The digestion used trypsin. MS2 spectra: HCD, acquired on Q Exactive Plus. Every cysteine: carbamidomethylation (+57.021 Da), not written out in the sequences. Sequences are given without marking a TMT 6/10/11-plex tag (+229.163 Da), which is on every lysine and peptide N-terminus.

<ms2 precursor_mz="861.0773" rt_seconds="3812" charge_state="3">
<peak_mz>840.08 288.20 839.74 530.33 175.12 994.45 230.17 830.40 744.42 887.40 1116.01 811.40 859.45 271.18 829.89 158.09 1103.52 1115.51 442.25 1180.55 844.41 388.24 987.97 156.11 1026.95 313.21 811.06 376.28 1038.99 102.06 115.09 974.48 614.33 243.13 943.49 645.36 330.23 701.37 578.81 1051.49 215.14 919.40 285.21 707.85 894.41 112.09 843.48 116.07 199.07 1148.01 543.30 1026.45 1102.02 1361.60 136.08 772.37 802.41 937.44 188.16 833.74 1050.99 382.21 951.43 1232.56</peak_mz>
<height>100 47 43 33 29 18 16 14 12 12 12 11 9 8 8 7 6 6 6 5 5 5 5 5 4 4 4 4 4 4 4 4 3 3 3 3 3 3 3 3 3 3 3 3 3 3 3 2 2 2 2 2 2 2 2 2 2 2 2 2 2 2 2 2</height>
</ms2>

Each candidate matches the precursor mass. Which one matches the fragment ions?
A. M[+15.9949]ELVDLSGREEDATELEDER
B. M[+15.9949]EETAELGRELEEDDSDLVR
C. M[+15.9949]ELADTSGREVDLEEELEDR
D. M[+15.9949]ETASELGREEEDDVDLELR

Best fit: D
Matching the b and y ions to the spectrum gives 1 for A, 1 for B, 2 for C and 15 for D.

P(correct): 0.99
Ions assigned:
m/z 102.06: imm E
m/z 112.09: imm R-NH3
m/z 158.09: y1-NH3
m/z 175.12: y1
m/z 230.17: whole tag
m/z 271.18: y2-NH3
m/z 288.20: y2
m/z 442.25: b2-CH4SO
m/z 530.33: y4
m/z 543.30: b3-CH4SO
m/z 614.33: b4-CH4SO
m/z 645.36: y5
m/z 701.37: b5-CH4SO
m/z 744.42: y6
m/z 839.74: p-CH4SO^3
m/z 840.08: p-CH4SO^3 13C
m/z 844.41: y14^2
m/z 859.45: y7
m/z 894.41: b6
m/z 919.40: b14^2
m/z 943.49: b7-CH4SO
m/z 974.48: y8
m/z 987.97: y17^2
m/z 1026.45: b16^2
m/z 1026.95: b16^2 13C
m/z 1103.52: y9
m/z 1232.56: y10
m/z 1361.60: y11